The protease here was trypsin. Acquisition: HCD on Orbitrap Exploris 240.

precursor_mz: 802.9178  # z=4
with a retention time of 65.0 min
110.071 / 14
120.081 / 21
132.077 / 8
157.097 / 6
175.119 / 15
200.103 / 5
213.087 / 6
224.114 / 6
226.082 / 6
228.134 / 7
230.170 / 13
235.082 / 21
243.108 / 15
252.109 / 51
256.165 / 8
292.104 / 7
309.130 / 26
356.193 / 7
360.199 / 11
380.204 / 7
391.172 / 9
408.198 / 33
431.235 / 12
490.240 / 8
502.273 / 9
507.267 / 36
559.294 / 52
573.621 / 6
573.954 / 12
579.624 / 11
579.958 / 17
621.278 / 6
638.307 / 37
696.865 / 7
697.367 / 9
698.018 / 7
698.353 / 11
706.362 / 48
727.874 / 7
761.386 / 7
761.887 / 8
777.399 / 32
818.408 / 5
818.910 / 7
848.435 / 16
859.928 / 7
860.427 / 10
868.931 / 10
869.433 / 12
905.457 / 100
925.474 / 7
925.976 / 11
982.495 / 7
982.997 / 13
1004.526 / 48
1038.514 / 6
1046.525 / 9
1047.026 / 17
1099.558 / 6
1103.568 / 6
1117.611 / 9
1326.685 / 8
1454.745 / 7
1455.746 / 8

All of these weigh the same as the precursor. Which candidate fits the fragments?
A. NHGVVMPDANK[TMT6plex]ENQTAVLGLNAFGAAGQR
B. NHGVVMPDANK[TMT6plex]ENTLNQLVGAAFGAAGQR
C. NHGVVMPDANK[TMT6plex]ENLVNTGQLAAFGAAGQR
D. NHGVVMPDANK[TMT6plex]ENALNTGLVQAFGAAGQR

B
Matched b and y fragment ions: 16 for A, 25 for B, 16 for C and 20 for D.

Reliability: firm
Peak assignments: 110.071 is H immonium, 120.081 is F immonium, 157.097 is internal GV, 175.119 is y1, 200.103 is internal GAA, 213.087 is internal PD, 224.114 is a2, 228.134 is internal LN, 230.170 is whole tag, 235.082 is b2-17, 243.108 is internal NQ, 252.109 is b2, 256.165 is internal GVV, 292.104 is b3-17, 309.130 is b3, 356.193 is internal LNQ, 360.199 is y3, 380.204 is a4, 391.172 is b4-17, 408.198 is b4, 431.235 is y4, 490.240 is b5-17, 502.273 is y5, 507.267 is b5, 559.294 is y6, 579.624 is b14(3+), 579.958 is b14(3+) isotope, 621.278 is b6-17, 638.307 is b6, 696.865 is b11(2+), 697.367 is b11(2+) isotope, 698.018 is b17(3+), 698.353 is b17(3+) isotope, 706.362 is y7, 761.386 is b12(2+), 761.887 is b12(2+) isotope, 777.399 is y8, 818.408 is b13(2+), 818.910 is b13(2+) isotope, 848.435 is y9, 859.928 is b14-18(2+), 860.427 is b14-17(2+), 868.931 is b14(2+), 869.433 is b14(2+) isotope, 905.457 is y10, 925.474 is b15(2+), 925.976 is b15(2+) isotope, 982.495 is b16(2+), 982.997 is b16(2+) isotope, 1004.526 is y11, 1046.525 is b17(2+), 1047.026 is b17(2+) isotope, 1117.611 is y12